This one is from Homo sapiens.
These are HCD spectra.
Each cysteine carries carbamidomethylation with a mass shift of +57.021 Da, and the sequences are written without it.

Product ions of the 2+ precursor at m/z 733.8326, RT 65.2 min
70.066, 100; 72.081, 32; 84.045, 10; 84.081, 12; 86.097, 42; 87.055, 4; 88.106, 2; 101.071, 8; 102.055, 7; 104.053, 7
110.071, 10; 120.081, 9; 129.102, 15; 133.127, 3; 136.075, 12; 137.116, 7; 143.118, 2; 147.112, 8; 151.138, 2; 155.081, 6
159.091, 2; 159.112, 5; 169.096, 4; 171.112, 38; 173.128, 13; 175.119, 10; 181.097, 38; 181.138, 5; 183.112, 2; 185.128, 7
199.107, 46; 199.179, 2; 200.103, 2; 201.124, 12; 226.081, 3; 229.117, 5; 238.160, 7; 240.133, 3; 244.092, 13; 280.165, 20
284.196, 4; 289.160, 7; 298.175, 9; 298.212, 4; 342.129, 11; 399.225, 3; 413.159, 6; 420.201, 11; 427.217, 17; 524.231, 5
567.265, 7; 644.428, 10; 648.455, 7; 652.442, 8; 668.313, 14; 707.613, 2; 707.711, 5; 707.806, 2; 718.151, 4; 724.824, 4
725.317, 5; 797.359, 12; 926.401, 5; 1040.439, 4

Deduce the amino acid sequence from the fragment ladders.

At charge 2+, a precursor m/z of 733.8326 gives a neutral mass of 1465.651 Da.

y series from the C-terminal end, starting value H2O + H+ (19.018):
y1 175.119: +156.101 = R
y2 289.160: +114.041 = N
y3 420.201: +131.041 = M
y4 567.265: +147.064 = F
y5 668.313: +101.048 = T
y6 797.359: +129.046 = E
y7 926.401: +129.042 = E
y8 1040.439: +114.038 = N
MH+ minus the last y ion: 426.22 = residues not identified by this step

b series, read from the N-terminus, starting from a proton (1.007):
b2 199.107: +198.100 = possibly P + T
b3 298.175: +99.068 = V
b4 427.217: +129.042 = E

From these steps alone: (198.100 Da)VENEETFMNR.

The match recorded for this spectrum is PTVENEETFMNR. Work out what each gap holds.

Gap 198.100 -> PT (198.100)
The whole peptide comes to 1465.651 Da, against 1465.651 measured.

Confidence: 0.99
Matched peaks: {"175.12": "y(1)", "289.16": "y(2)", "420.20": "y(3)", "567.27": "y(4)", "668.31": "y(5)", "797.36": "y(6)", "926.40": "y(7)", "1040.44": "y(8)", "199.11": "b(2)", "298.18": "b(3)", "427.22": "b(4)", "181.10": "b(2)-H2O", "280.17": "b(3)-H2O", "524.23": "b(5)-NH3", "171.11": "a(2)", "399.23": "a(4)", "724.82": "precursor-H2O++", "725.32": "precursor-NH3++", "173.13": "internal-TV-CO", "183.11": "internal-TV-H2O", "201.12": "internal-TV", "226.08": "internal-EN-H2O", "229.12": "internal-VE", "244.09": "internal-EN", "70.07": "Imm-P", "72.08": "Imm-V", "84.05": "Imm-E-H2O", "87.06": "Imm-N", "102.06": "Imm-E", "104.05": "Imm-M", "120.08": "Imm-F"}